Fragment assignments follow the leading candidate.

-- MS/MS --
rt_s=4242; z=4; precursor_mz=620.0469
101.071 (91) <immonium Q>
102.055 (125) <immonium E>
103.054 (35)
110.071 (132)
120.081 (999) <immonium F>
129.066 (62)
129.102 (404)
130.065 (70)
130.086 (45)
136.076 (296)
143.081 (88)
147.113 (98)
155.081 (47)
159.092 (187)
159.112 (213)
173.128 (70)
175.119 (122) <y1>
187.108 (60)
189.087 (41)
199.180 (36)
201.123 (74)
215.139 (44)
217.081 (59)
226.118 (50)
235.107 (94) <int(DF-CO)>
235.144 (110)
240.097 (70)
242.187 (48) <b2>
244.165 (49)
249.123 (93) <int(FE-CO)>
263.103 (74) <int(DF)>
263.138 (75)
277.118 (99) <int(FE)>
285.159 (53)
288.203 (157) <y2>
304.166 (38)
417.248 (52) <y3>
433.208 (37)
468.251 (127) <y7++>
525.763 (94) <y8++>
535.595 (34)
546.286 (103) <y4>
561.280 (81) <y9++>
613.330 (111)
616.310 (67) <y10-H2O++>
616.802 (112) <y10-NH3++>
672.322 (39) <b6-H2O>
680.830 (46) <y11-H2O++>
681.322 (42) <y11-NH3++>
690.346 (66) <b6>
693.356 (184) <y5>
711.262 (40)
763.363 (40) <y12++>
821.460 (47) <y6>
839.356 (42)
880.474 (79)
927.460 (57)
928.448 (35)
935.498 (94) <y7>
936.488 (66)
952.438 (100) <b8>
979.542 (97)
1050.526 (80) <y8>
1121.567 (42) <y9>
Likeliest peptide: IKFEGDFDFEQAN(deam)NKFEELR
Est. probability: 0.95
Modified residues: deamidation on N13
Formula: C112H161N27O37
Theoretical neutral mass: 2476.1547 Da
Mass error: +1.5 ppm
Explained intensity: 52%
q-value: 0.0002
From protein: Trailer hitch, isoform H (tral, M9PF20)
Protein's organism: Drosophila melanogaster
Order not fixed by the main ion series: I1-K2, F3-D6, F7-D8, F9-Q11

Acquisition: Derived from Drosophila melanogaster. The protease here was trypsin. Data were collected with HCD fragmentation on Q Exactive.